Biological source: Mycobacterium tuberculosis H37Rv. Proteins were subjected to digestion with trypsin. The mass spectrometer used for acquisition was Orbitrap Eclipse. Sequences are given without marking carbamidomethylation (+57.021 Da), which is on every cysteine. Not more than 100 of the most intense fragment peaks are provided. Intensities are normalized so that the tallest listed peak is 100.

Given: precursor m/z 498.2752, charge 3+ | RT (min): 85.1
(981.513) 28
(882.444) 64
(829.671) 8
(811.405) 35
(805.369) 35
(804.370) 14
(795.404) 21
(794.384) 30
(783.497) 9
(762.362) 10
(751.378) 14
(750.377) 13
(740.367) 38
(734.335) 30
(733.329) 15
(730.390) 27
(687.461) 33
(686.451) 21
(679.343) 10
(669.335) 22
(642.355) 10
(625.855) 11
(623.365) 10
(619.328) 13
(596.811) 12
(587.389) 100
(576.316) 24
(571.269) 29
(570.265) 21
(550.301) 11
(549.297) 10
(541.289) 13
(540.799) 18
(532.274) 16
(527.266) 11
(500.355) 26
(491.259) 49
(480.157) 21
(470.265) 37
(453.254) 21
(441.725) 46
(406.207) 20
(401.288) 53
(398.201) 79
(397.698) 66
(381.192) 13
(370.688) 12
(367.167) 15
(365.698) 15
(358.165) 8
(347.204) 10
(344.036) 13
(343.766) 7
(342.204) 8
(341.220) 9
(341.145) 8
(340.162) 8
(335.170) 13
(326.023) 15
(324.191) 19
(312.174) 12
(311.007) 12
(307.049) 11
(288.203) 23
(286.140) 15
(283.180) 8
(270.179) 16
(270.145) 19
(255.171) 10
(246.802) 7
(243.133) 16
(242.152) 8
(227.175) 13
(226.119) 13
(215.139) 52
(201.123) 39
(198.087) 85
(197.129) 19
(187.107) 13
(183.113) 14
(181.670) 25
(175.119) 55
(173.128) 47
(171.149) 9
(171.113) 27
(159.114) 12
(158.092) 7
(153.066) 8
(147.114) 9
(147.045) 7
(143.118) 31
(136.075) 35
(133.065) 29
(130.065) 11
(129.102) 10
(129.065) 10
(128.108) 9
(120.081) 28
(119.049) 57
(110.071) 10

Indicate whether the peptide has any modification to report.
None to report.

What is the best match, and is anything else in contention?
EIVAVVAAAHELDR 0.99

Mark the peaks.
ion	m/z
y7-17^2+	397.698
y8	882.444
y1	175.119
a2	215.139
y9^2+	491.259
y8^2+	441.725
y6	740.367
y7	811.405
y7-17	794.384
y9	981.513
y11^2+	576.316
y5	669.335
y7^2+	406.207
b3-18	324.191
y10^2+	540.799
y4	532.274
b2	243.133
y5^2+	335.170
y6^2+	370.688
y12^2+	625.855
Imm-H	110.071
AVVA internal	341.220
b3	342.204
VAA internal	242.152
y1-17	158.092

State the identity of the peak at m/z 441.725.
Peak m/z 441.725 -> y8^2+: the last 8 residues (AAAHELDR), charge 2+.